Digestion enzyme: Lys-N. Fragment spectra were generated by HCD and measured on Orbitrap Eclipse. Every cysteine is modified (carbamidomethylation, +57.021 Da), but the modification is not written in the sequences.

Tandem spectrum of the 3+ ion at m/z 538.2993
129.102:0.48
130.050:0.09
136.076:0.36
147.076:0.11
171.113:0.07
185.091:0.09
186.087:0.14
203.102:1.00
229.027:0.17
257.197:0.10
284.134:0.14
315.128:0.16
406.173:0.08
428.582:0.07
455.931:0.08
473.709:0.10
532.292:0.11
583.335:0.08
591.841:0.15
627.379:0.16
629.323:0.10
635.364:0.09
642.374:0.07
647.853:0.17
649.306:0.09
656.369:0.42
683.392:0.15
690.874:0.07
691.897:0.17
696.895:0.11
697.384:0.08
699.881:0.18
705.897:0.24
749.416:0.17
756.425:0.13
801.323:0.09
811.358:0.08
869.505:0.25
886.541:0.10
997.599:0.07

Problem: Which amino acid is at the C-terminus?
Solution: That is proline (P).

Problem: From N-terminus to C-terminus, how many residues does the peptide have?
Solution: 14 residues long.

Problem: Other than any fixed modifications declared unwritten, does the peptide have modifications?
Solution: Nope.

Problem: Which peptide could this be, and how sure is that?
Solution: KKQIEELKGQEVSP
Confidence: 99%

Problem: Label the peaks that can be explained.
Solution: 203.102 = y2 | 129.102 = b2^2+ | 656.369 = b11^2+ | 869.505 = b7 | 705.897 = b12^2+ | 749.416 = b13^2+ | 647.853 = b11-NH3^2+ | 315.128 = int(GQE) | 627.379 = b5 | 591.841 = b10^2+ | 186.087 = int(GQ) | 756.425 = b6 | 696.895 = b12-H2O^2+ | 532.292 = precursor-H2O^3+ | 257.197 = b2 | 185.091 = y2-H2O | 583.335 = b10-NH3^2+ | 697.384 = b12-NH3^2+ | 997.599 = b8

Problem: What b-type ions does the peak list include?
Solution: b2, b5, b6, b7, b8, b10, b11, b12 and b13.

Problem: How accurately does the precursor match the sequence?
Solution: With a calculated m/z of 538.3017, the error comes to -4.4 ppm.

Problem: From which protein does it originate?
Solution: Ubiquitin carboxyl-terminal hydrolase isozyme L1 (UCHL1, P09936), residues 64 to 77.

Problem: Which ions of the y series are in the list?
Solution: y2.